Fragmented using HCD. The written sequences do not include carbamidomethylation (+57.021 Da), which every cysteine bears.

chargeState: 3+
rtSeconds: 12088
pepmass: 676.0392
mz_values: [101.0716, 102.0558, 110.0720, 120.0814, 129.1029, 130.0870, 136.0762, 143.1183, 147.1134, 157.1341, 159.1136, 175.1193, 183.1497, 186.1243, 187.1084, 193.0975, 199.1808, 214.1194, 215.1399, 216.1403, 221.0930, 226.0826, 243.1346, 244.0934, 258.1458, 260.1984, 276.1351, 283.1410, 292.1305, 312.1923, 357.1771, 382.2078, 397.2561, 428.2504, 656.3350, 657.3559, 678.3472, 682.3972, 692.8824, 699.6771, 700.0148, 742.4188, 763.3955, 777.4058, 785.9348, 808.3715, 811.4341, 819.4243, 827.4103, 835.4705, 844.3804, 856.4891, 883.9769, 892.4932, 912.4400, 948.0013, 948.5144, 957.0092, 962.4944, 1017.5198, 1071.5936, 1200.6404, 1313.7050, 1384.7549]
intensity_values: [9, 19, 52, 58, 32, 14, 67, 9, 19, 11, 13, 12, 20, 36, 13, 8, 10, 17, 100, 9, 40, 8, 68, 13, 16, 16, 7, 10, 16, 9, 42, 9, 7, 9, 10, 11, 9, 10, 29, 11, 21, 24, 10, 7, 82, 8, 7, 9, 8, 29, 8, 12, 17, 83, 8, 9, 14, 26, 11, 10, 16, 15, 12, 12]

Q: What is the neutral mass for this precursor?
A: 2025.096 Da; that is (m/z − 1.00728) times 3.

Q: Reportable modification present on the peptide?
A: Nope.

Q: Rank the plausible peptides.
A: LENVSVALEFLEREHIK
Match probability: 0.99

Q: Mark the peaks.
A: 102.0558 imm. E; 110.0720 imm. H; 120.0814 imm. F; 129.1029 y1-H2O; 130.0870 y1-NH3; 147.1134 y1; 159.1136 int. VS-CO; 186.1243 int. NV-CO; 187.1084 int. VS; 214.1194 int. NV; 215.1399 a2; 226.0826 int. EN-H2O; 243.1346 b2; 244.0934 int. EN; 258.1458 int. SVA; 260.1984 y2; 357.1771 b3; 397.2561 y3; 657.3559 y10++; 682.3972 y5; 692.8824 y11++; 742.4188 y12++; 785.9348 y13++; 811.4341 y6; 835.4705 y14++; 883.9769 y15-NH3++; 892.4932 y15++; 948.0013 y16-H2O++; 957.0092 y16++; 1071.5936 y8; 1200.6404 y9; 1313.7050 y10; 1384.7549 y11

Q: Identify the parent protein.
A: Filamin-C (FLNC, Q14315), residues 97 to 113.

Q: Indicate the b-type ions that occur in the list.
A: b2 and b3.